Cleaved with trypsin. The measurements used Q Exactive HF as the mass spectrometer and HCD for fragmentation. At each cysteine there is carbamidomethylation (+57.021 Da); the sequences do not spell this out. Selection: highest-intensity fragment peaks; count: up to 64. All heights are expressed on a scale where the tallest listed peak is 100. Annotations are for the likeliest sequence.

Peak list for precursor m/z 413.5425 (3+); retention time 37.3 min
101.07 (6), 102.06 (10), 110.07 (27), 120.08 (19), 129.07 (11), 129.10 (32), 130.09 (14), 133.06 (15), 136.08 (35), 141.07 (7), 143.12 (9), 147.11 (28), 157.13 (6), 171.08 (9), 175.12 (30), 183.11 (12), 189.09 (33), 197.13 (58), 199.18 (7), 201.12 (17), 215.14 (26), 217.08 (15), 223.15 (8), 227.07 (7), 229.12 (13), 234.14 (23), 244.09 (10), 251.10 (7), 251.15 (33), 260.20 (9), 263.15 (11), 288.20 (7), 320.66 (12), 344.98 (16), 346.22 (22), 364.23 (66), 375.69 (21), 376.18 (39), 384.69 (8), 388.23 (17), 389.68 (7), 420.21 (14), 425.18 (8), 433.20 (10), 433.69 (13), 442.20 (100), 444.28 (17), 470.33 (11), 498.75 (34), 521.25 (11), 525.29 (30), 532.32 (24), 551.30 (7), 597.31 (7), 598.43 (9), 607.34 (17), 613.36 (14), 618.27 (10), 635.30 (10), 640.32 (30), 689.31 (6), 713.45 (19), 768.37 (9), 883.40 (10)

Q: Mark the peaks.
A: 175.12: y1 +R | 388.23: y3 +NV | 525.29: y4 +H | 263.15: y4^2+ | 640.32: y5 +D | 320.66: y5^2+ | 768.37: y6 +Q | 384.69: y6^2+ | 883.40: y7 +D | 442.20: y7^2+ | 498.75: y8^2+ +I | 375.69: y6-H2O^2+ | 376.18: y6-NH3^2+ | 433.20: y7-H2O^2+ | 433.69: y7-NH3^2+ | 102.06: a1 | 215.14: a2 | 101.07: imm(Q) | 110.07: imm(H)

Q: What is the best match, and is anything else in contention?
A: ELIDQDHNVR (99%)

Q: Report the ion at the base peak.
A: Assignment for m/z 442.20: y7^2+, i.e. the last 7 residues (DQDHNVR), charge 2+.

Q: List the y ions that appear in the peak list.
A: y1, y3, y4, y5, y6, y7 and y8.

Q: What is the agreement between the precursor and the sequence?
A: m/z (calc) = 413.5423; error = +0.4 ppm.

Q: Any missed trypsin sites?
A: No site was missed.